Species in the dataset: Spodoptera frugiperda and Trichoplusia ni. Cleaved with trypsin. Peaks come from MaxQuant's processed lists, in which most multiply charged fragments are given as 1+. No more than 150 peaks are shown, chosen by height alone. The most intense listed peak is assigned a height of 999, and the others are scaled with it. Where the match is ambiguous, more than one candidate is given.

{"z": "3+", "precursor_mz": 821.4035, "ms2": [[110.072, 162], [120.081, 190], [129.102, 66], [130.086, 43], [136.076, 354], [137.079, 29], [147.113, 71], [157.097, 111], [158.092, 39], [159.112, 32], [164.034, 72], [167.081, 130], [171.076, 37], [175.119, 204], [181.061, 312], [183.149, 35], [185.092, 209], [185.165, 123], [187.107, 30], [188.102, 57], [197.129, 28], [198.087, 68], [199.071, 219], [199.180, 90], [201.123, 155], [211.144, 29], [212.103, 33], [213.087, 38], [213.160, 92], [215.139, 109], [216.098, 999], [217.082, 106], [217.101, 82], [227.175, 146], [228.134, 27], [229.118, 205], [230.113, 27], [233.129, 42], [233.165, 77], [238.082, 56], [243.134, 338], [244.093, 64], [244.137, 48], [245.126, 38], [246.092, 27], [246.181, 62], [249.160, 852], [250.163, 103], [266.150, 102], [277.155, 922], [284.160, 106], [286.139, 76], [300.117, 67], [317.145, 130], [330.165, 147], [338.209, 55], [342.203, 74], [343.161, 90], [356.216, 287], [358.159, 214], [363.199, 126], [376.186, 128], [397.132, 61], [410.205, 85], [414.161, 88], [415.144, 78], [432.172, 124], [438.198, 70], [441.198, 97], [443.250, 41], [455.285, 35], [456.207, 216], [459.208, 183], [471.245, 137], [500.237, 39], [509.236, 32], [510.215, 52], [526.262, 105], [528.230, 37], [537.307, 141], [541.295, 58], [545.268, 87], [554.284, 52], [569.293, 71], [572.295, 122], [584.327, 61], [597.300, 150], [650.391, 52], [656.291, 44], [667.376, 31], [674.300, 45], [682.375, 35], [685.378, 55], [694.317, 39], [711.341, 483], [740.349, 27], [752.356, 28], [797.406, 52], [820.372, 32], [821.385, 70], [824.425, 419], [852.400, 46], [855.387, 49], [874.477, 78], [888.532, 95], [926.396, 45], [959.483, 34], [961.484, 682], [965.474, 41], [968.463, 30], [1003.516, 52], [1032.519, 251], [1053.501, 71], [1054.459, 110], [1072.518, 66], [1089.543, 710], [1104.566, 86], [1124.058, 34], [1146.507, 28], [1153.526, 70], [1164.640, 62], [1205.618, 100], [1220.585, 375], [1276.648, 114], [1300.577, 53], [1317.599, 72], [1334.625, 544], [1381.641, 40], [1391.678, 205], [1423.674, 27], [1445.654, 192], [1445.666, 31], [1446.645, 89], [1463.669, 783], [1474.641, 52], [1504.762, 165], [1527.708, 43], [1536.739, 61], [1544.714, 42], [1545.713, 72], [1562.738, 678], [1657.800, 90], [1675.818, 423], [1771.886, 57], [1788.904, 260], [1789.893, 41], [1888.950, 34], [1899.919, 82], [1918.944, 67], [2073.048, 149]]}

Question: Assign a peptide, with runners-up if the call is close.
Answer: SQTDLELLVENMGAHLNAYTSR
Estimated confidence: almost certain, 99%
Alternatives: nothing close

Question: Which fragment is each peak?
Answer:
175.12,y1
363.20,y3
526.26,y4
597.30,y5
711.34,y6
824.43,y7
961.48,y8
1032.52,y9
1089.54,y10
1220.59,y11
1334.63,y12
1463.67,y13
1562.74,y14
1675.82,y15
1788.90,y16
959.48,y17^2
1124.06,y20^2
216.10,b2
317.15,b3
432.17,b4
674.30,b6
158.09,y1-NH3
245.13,y2-NH3
509.24,y4-NH3
694.32,y6-NH3
1072.52,y10-NH3
1317.60,y12-NH3
1445.65,y13-H2O
1544.71,y14-H2O
1545.71,y14-NH3
1657.80,y15-H2O
1771.89,y16-NH3
198.09,b2-H2O
199.07,b2-NH3
300.12,b3-NH3
414.16,b4-H2O
415.14,b4-NH3
528.23,b5-NH3
656.29,b6-H2O
1918.94,b18-H2O
188.10,a2
185.17,internal-LV-CO
199.18,internal-LL-CO
201.12,internal-DL-CO
212.10,internal-QT-H2O
213.16,internal-LV
215.14,internal-LE-CO
217.08,internal-TD
227.18,internal-LL
228.13,internal-LN
229.12,internal-DL
230.11,internal-QT
243.13,internal-LE
244.09,internal-EN
246.09,internal-NM
330.17,internal-TDL
338.21,internal-LEL-H2O
342.20,internal-LVE
343.16,internal-VEN
356.22,internal-LEL
358.16,internal-DLE
455.29,internal-ELLV
459.21,internal-TDLE
471.25,internal-DLEL
110.07,Imm-H
136.08,Imm-Y
137.08,Imm-Y iso1
217.10,b2 iso1
244.14,internal-LE iso1
1446.65,y13-H2O iso1
1789.89,y16 iso1